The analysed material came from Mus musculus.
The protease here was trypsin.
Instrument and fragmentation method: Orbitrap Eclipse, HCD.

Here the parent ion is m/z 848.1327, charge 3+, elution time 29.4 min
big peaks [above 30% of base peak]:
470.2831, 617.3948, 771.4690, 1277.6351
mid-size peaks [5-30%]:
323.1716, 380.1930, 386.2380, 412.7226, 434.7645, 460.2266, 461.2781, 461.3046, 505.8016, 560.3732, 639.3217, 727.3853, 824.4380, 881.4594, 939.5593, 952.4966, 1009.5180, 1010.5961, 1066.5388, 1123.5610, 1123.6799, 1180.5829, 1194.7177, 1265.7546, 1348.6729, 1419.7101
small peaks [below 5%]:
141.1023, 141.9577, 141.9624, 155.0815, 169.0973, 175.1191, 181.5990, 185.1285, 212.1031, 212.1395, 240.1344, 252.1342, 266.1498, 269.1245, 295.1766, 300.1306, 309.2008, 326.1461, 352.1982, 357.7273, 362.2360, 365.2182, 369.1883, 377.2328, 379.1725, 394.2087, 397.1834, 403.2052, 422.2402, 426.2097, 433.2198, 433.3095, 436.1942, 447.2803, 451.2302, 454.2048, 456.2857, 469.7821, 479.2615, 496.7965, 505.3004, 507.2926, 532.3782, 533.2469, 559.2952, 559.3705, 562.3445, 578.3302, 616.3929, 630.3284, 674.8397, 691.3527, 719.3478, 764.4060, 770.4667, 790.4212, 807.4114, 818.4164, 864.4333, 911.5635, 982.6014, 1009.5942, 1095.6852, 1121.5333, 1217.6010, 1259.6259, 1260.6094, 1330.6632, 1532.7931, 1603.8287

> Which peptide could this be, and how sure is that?
(tmtpro)-GVVGPGPAAIAAPGGGGAGPPAVGGGGGR
Assignment confidence: 99%

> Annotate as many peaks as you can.
1277.6351 -> y17, 771.4690 -> b6, 617.3948 -> b4, 560.3732 -> b3, 881.4594 -> y11, 824.4380 -> y10, 1010.5961 -> b9, 1348.6729 -> y18, 639.3217 -> y17^2, 1180.5829 -> y16, 461.3046 -> b2, 1419.7101 -> y19, 460.2266 -> y6, 1194.7177 -> b11, 939.5593 -> b8, 727.3853 -> y9, 1265.7546 -> b12, 1123.5610 -> y15, 323.1716 -> int(PGPA), 1009.5180 -> y13, 1123.6799 -> b10, 952.4966 -> y12, 1066.5388 -> y14, 412.7226 -> y10^2, 559.2952 -> y7, 394.2087 -> int(PGPAA), 807.4114 -> y10-NH3, 397.1834 -> int(PGGGGA), 212.1031 -> int(GPG), 1260.6094 -> y17-NH3, 169.0973 -> int(PA), 155.0815 -> int(GP), 240.1344 -> int(PAA), 326.1461 -> int(PGGGG), 433.3095 -> a2, 362.2360 -> b1, 1532.7931 -> y20, 479.2615 -> int(PPAVGG), 864.4333 -> y11-NH3, 403.2052 -> y5, 185.1285 -> int(AI), 911.5635 -> a8, 141.1023 -> int(PA-CO), 982.6014 -> a9, 630.3284 -> y8, 507.2926 -> int(PGPAAI), 532.3782 -> a3, 269.1245 -> int(PGGG), 252.1342 -> int(PGP), 1095.6852 -> a10, 365.2182 -> int(PPAV), 422.2402 -> int(PPAVG), 674.8397 -> y18^2, 266.1498 -> int(PPA), 1603.8287 -> y21, 175.1191 -> y1